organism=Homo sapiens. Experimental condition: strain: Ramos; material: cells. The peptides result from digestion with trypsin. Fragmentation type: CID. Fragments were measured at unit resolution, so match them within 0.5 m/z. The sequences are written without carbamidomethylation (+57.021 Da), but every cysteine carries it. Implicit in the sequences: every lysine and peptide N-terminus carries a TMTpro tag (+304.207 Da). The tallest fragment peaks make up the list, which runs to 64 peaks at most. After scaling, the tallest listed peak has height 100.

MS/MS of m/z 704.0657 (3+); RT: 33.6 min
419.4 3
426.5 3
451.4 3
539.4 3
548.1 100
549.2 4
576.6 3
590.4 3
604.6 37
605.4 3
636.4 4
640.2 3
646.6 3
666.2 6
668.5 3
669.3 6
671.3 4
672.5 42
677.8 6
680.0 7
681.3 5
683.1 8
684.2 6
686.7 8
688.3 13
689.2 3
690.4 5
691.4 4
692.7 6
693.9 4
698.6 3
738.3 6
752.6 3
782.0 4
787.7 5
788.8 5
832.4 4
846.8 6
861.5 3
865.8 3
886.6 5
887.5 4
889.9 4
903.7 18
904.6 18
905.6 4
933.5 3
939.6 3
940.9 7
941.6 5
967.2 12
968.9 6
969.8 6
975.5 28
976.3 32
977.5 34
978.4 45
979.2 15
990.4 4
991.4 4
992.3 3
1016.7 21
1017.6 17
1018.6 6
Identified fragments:
* 636.4 = y6
* 903.7 = y9
* 1016.7 = y10
* 419.4 = b1
* 548.1 = b4++
* 604.6 = b5++
* 672.5 = b7-H2O++
* 1017.6 = y10 isotope
Candidate sequences:
1. NKQDLPGLSSESAR 95%
PTMs: only the fixed ones
Calculated monoisotopic mass: 2109.1675 Da
Intensity explained: 37%
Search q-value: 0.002
Protein match: Shugoshin 2 (SGO2, Q562F6)
Organism: Homo sapiens
Measured neutral mass: 2109.175 Da
Residues the ladder does not order: K2-D4, P6-L8, S9-R14